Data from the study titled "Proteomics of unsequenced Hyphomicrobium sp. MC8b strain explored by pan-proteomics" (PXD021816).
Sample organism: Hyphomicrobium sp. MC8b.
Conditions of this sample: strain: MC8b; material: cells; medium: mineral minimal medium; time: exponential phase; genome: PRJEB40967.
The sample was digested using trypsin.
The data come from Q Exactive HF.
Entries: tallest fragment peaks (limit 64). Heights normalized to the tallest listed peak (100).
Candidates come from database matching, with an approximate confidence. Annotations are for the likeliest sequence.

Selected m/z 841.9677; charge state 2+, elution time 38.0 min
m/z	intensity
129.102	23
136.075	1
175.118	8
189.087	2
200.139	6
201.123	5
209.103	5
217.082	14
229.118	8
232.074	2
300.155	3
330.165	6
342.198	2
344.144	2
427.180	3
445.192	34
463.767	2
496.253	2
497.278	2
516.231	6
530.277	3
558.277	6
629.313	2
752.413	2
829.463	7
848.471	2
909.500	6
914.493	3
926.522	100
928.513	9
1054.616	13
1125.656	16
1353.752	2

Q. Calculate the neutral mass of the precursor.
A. Multiplying (m/z − 1.00728) by 2 gives a neutral mass of 1681.921 Da.

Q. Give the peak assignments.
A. 175.118 y(1) +R, 829.463 y(8), 926.522 y(9) +P, 463.767 y(9) 2+, 1054.616 y(10) +K, 1125.656 y(11) +A, 1353.752 y(13) +DI, 217.082 b(2) +TD, 330.165 b(3) +I, 445.192 b(4) +D, 558.277 b(5) +I, 629.313 b(6) +A, 909.500 y(9)-NH3, 427.180 b(4)-H2O, 496.253 b(10)-NH3 2+, 189.087 a(2), 530.277 a(5), 200.139 AK internal, 201.123 DI-CO internal, 229.118 DI internal, 300.155 DIA internal, 344.144 DID internal

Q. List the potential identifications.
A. TDIDIAKPGPIMAGKR - 99%